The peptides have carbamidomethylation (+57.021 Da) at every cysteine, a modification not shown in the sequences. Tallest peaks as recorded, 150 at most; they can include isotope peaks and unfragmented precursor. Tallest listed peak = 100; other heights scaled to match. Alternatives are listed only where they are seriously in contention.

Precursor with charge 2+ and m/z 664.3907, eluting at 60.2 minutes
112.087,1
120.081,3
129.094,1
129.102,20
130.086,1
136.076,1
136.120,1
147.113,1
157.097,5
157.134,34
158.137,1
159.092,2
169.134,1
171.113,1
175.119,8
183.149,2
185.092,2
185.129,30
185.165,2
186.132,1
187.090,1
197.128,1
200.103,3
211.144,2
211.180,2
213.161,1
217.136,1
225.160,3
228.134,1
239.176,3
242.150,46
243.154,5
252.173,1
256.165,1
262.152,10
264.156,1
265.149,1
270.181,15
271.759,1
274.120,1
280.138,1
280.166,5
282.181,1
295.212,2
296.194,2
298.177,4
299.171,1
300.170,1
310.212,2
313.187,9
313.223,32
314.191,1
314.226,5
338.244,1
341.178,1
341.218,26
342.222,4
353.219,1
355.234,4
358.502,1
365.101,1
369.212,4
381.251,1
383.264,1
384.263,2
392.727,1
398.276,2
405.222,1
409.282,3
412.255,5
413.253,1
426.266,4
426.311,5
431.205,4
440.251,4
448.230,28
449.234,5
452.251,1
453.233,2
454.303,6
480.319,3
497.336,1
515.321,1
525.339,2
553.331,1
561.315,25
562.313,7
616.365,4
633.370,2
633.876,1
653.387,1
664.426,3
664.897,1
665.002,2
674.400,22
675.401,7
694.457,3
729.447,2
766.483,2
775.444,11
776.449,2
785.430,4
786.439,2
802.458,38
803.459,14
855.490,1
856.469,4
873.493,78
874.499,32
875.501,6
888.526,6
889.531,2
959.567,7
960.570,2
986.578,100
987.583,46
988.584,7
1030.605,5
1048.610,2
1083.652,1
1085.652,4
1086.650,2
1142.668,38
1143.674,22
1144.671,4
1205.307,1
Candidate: ALGVLAQLIWSR selected as M+1
Match confidence: good
Theoretical neutral mass: 1325.7820 Da
Cleavages seen: 10 of 11
Protein: Citrate synthase, mitochondrial (CS, O75390)
Location: 429-440
Protein's organism: Homo sapiens
Neutral mass: 1326.767 Da (M+1 peak)
Order taken from the database: A1-L2
Fragment annotation: 175.119 (y1), 262.152 (y2), 448.230 (y3), 561.315 (y4), 674.400 (y5), 802.458 (y6), 873.493 (y7), 986.578 (y8), 1085.652 (y9), 1142.668 (y10), 185.129 (b2), 242.150 (b3), 341.218 (b4), 454.303 (b5), 525.339 (b6), 766.483 (b8), 431.205 (y3-NH3), 785.430 (y6-NH3), 392.727 (y6-H2O²⁺), 855.490 (y7-H2O), 856.469 (y7-NH3), 1048.610 (b10-NH3), 157.134 (a2), 313.223 (a4), 426.311 (a5), 129.102 (GV-CO internal), 157.097 (GV internal), 171.113 (LG internal), 185.165 (VL-CO internal), 200.103 (AQ internal), 213.161 (VL internal), 270.181 (LGV internal), 274.120 (WS internal), 300.170 (IW internal), 313.187 (LAQ internal), 355.234 (QLI internal), 383.264 (LGVL internal), 412.255 (VLAQ internal), 413.253 (LIW internal), 112.087 (imm. R-NH3), 159.092 (imm. W), 158.137 (a2 iso1), 186.132 (b2 iso1), 243.154 (b3 iso1), 314.191 (LAQ internal iso1), 314.226 (a4 iso1), 342.222 (b4 iso1), 449.234 (y3 iso1), 675.401 (y5 iso1), 786.439 (y6-NH3 iso1), 803.459 (y6 iso1), 874.499 (y7 iso1), 875.501 (y7 iso2), 987.583 (y8 iso1), 988.584 (y8 iso2), 1086.650 (y9 iso1), 1143.674 (y10 iso1), 1144.671 (y10 iso2)

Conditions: Taxonomy: Homo sapiens. The digestion used trypsin. Precursor fragmentation: HCD.